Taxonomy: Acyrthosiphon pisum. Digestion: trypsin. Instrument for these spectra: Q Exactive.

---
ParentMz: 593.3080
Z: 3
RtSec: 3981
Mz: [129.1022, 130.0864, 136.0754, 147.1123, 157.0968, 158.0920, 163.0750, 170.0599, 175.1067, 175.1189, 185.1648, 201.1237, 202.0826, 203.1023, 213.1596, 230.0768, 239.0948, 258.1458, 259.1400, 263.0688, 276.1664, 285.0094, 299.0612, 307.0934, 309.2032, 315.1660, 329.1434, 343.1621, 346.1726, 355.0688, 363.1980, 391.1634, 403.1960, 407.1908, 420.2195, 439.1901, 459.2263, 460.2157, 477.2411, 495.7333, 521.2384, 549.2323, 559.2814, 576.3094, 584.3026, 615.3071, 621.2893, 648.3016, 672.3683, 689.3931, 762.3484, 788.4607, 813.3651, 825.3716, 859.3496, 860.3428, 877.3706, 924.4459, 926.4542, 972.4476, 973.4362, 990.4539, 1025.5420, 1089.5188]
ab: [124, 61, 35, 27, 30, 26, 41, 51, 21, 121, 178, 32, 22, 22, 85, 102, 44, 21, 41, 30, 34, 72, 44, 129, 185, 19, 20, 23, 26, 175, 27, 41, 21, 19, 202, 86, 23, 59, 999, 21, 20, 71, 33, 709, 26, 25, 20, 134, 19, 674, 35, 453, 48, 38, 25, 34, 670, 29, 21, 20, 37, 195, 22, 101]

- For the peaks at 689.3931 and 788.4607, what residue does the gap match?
  Observed 99.0676, residue mass 99.0684, matched to valine (V).

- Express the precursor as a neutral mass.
  Using (m/z − 1.00728) × 3, the mass is 1776.902 Da.

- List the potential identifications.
  - M(+15.99)DKSAVNDIVLVGGSTR	almost certain, 99%

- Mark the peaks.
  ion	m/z
y(5)	477.24
y(6)	576.31
y(7)	689.39
b(8)	877.37
y(8)	788.46
y(4)	420.22
b(9)	990.45
internal-IV-CO	185.16
b(6)	648.30
internal-VG-CO	129.10
y(1)	175.12
internal-ND	230.08
b(10)	1089.52
b(8)++	439.19
internal-IV	213.16
b(5)	549.23
y(5)-NH3	460.22
b(3)	391.16
y(2)-NH3	259.14
b(9)-NH3	973.44
b(7)	762.35
y(2)	276.17
b(8)-NH3	860.34
y(6)-NH3	559.28
internal-VG	157.10
b(2)	263.07
y(3)	363.20
y(1)-NH3	158.09
y(3)-NH3	346.17
b(6)-CH4SO	584.30
internal-NDI	343.16
y(5)-H2O	459.23
internal-GGS	202.08
internal-SAV	258.15
y(4)-NH3	403.20
b(9)-CH4SO	926.45
b(9)++	495.73
a(5)	521.24
b(9)-H2O	972.45
internal-VND	329.14
y(7)-NH3	672.37

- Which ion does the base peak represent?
  That peak, m/z 477.2411, is y(5): the last 5 residues (GGSTR), charge 1+.